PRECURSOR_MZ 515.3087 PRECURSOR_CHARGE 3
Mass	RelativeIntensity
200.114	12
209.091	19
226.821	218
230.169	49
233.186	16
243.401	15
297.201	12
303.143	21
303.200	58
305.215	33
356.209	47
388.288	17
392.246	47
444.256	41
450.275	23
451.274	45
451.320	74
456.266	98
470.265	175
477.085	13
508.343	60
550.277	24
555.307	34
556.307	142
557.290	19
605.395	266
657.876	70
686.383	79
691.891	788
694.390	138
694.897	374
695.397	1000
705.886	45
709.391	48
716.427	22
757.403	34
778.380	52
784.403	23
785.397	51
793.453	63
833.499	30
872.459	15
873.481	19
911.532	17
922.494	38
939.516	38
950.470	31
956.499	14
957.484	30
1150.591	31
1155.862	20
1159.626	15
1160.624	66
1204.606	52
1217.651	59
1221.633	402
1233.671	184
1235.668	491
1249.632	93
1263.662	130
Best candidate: [TMTpro]-SYRVEPGK[TMTpro]
Confidence in the match: near certain
Calculated mass: 1542.9015 Da
Mass error: +1.8 ppm
Intensity explained: 19%
Bond coverage: 6 of 7
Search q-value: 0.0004
Neutral mass: 1542.904 Da
Order taken from the database: V4-E5
Annotated peaks: 605.395 = y3 | 470.265 = b5++ | 694.390 = b3-NH3 | 451.320 = y1 | 793.453 = b4-NH3 | 508.343 = y2 | 303.200 = y3++ | 392.246 = b1 | 356.209 = b3++ | 922.494 = b5-NH3 | 939.516 = b5 | 555.307 = b2 | 305.215 = tag ion | 833.499 = y5 | 716.427 = y4-H2O | 911.532 = a5

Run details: Proteins were cut into peptides with trypsin. The measurements were made on Orbitrap Fusion Lumos.